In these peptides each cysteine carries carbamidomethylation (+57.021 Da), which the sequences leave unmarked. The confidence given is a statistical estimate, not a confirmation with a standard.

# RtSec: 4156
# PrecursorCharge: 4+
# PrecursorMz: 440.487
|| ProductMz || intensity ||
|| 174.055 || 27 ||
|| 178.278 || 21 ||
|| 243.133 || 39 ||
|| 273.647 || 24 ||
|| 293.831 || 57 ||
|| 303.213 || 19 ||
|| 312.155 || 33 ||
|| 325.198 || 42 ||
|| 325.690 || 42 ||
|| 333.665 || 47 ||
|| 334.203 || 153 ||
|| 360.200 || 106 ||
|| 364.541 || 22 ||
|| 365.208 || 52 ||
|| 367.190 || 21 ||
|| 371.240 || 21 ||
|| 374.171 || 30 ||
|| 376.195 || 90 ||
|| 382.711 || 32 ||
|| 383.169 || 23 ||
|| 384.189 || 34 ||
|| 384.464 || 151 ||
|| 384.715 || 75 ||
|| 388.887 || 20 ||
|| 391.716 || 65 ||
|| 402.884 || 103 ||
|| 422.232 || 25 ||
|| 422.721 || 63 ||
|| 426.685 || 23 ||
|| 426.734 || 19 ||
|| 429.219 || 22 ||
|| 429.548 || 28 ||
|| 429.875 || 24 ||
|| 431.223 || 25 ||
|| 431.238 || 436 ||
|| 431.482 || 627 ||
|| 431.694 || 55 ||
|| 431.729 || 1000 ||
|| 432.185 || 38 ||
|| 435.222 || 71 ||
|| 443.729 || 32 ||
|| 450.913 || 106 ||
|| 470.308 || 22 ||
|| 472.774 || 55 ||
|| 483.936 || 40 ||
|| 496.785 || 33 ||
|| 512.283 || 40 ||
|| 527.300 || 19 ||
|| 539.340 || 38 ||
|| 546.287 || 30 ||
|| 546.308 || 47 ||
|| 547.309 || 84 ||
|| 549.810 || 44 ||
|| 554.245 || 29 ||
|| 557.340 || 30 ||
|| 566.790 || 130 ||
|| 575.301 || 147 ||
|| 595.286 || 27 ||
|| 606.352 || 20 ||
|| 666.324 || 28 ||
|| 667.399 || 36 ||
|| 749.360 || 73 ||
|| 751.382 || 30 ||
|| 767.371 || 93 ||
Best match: QYVGFATLPN[Deamidated]QVHRK (confident, 98%)
Elemental formula: C80H123N23O22
Measured neutral mass: 1757.919 Da
Stretches of unproven order: Q1-F5, V12-H13, R14-K15
Assigned peaks:
y2	303.213
y4	539.340
y5	667.399
y5^2	334.203
y6^2	391.716
y7^3	293.831
y8^2	496.785
y9^2	547.309
y9^3	365.208
y10^3	388.887
b5	595.286
b6	666.324
b7	767.371
y5-17^2	325.690
y7-17^2	431.729
b3-17	374.171
b7-18	749.360

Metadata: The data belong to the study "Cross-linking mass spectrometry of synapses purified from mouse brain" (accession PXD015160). The origin of the sample is Mus musculus. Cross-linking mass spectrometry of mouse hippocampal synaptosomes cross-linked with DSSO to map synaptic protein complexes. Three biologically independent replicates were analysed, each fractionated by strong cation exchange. Experimental condition: material: hippocampal synaptosomes; treatment: DSSO cross-linking. The proteins had been digested by trypsin. Instrument: LTQ Orbitrap (fragmentation by CID).